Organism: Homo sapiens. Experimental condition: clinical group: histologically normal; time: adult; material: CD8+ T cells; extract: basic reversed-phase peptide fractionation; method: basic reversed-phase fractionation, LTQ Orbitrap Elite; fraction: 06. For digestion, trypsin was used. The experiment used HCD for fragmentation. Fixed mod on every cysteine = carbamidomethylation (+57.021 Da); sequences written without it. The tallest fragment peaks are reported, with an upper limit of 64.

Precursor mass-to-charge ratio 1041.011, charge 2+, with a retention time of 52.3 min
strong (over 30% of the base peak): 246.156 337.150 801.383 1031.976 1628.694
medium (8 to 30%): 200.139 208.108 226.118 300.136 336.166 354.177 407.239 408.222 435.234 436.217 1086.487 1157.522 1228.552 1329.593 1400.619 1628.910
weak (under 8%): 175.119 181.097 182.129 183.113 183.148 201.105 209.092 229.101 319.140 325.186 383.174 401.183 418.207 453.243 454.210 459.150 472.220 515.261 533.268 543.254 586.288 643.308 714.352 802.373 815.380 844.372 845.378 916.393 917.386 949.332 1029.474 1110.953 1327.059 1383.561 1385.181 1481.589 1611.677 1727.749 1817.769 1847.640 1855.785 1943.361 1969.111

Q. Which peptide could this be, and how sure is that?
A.
  QPQVPMATAAGLDSAGPQDAR (prob. 99%)

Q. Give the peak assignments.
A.
m/z 175.119: y1
m/z 201.105: int PM-28
m/z 208.108: b2-18
m/z 209.092: b2-17
m/z 226.118: b2
m/z 229.101: int PM
m/z 246.156: y2
m/z 300.136: int PMA
m/z 325.186: int PQV
m/z 336.166: b3-18
m/z 337.150: b3-17
m/z 354.177: b3
m/z 401.183: int PMAT
m/z 435.234: b4-18
m/z 436.217: b4-17
m/z 453.243: b4
m/z 472.220: y4-17
m/z 533.268: b5-17
m/z 543.254: int PMATAA
m/z 586.288: y5
m/z 643.308: y6
m/z 714.352: y7
m/z 801.383: y8

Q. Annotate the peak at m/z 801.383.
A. Assignment for m/z 801.383: y8, i.e. the last 8 residues (SAGPQDAR), charge 1+.

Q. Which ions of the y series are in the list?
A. y1, y2, y5, y6, y7 and y8.